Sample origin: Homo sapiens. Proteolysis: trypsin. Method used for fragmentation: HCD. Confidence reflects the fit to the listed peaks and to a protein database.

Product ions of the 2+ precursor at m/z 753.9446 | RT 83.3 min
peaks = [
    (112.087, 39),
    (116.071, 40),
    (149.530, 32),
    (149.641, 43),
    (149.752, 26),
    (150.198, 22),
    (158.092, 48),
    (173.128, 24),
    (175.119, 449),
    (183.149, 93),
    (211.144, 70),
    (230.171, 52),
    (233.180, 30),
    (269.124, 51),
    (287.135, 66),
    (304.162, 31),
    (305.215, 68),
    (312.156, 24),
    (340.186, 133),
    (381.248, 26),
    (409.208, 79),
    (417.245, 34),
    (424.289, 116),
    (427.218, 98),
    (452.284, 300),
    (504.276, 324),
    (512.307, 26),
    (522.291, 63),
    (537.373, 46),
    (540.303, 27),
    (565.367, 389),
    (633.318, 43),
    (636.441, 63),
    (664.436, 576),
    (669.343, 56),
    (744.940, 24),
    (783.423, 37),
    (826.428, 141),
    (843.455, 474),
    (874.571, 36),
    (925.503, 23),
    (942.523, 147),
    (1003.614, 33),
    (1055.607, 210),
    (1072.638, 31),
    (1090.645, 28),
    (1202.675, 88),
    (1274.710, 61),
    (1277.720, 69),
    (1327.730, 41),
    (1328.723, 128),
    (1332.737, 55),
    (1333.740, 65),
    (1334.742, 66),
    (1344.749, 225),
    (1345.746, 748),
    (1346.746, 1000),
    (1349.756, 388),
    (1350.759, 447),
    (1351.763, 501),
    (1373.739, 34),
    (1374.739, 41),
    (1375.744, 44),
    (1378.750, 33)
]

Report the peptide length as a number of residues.
10 amino acid residues.

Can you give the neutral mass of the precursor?
Evaluating 2 × (m/z − 1.00728) gives 1505.875 Da.

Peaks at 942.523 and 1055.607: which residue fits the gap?
For a gap of 113.084, the match is leucine or isoleucine (L/I), with residue mass 113.084.

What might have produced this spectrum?
  (+304.21)-FLVPIESIER 99%

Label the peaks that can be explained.
664.436 b3, 843.455 y7, 175.119 y1, 565.367 b2, 504.276 y4, 452.284 b1, 1055.607 y9, 942.523 y8, 826.428 y7-NH3, 340.186 int PIE, 424.289 a1, 427.218 int PIES, 183.149 int PI-CO, 211.144 int PI, 305.215 tag ion, 287.135 y2-NH3, 636.441 a3, 669.343 int PIESIE, 158.092 y1-NH3, 537.373 a2, 633.318 y5, 112.087 immonium R-NH3, 874.571 b5, 417.245 y3, 1003.614 b6, 304.162 y2, 1072.638 b7-H2O, 1090.645 b7, 540.303 int PIESI, 744.940 precursor-H2O++, 925.503 y8-NH3

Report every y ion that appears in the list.
y1, y2, y3, y4, y5, y7, y8 and y9.

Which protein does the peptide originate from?
Endonuclease G, mitochondrial (ENDOG, Q14249), residues 263 to 272.

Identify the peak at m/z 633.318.
m/z 633.318: y5, the last 5 residues (ESIER), charge 1+.

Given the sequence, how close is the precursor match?
Taking 753.9462 as the calculated m/z, the error equals -2.1 ppm.